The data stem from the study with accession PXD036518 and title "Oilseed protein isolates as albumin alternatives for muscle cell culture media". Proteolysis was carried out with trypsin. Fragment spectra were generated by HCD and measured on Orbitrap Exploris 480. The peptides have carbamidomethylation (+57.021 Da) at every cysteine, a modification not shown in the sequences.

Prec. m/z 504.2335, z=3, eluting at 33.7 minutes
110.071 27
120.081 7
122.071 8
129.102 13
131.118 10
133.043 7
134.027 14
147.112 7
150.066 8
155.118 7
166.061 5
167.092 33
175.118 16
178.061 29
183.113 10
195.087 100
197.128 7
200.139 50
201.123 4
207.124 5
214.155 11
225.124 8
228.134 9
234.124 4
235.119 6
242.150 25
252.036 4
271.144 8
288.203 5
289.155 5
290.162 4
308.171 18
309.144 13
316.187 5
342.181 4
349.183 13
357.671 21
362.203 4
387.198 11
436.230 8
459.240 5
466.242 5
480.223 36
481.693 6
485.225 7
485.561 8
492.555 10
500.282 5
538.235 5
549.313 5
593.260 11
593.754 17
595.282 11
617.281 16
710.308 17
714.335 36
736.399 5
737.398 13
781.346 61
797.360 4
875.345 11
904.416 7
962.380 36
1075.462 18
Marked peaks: nothing assigned
Candidate: no peptide assigned
Neutral mass: 1509.679 Da